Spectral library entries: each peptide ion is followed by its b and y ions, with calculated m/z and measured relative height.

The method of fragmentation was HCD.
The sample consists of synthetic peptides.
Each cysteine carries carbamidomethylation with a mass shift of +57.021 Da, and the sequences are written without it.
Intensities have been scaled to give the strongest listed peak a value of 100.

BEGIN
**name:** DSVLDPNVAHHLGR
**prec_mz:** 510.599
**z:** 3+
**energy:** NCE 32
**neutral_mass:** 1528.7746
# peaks
175.119 -> 4 <y1>
203.066 -> 8 <b2>
232.140 -> 4 <y2>
302.135 -> 5 <b3>
310.175 -> 1 <y5++>
345.224 -> 5 <y3>
345.693 -> 1 <y6++>
395.228 -> 2 <y7++>
415.219 -> 1 <b4>
452.249 -> 5 <y8++>
482.283 -> 9 <y4>
500.775 -> 100 <y9++>
558.289 -> 24 <y10++>
614.831 -> 23 <y11++>
619.342 -> 12 <y5>
627.298 -> 1 <b6>
664.365 -> 5 <y12++>
690.379 -> 16 <y6>
789.448 -> 5 <y7>
903.491 -> 4 <y8>
1000.544 -> 6 <y9>
1115.570 -> 1 <y10>
END

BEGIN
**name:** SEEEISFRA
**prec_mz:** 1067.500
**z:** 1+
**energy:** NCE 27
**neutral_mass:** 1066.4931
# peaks
217.082 -> 7 <b2>
246.156 -> 9 <y2>
346.124 -> 15 <b3>
393.224 -> 9 <y3>
475.167 -> 67 <b4>
480.257 -> 8 <y4>
588.251 -> 22 <b5>
593.341 -> 69 <y5>
675.283 -> 14 <b6>
722.383 -> 72 <y6>
851.426 -> 100 <y7>
978.453 -> 67 <b8>
END

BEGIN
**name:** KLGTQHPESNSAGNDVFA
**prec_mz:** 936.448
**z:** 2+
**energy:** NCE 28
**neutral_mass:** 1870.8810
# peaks
237.123 -> 8 <y2>
242.186 -> 3 <b2>
336.192 -> 2 <y3>
528.314 -> 4 <b5>
590.291 -> 3 <b11++>
625.810 -> 6 <b12++>
654.321 -> 2 <b13++>
665.373 -> 27 <b6>
711.342 -> 9 <b14++>
768.856 -> 100 <b15++>
818.390 -> 86 <b16++>
891.468 -> 9 <b8>
891.924 -> 37 <b17++>
978.500 -> 3 <b9>
1092.543 -> 5 <b10>
1179.575 -> 3 <b11>
1207.523 -> 4 <y12>
1250.612 -> 5 <b12>
END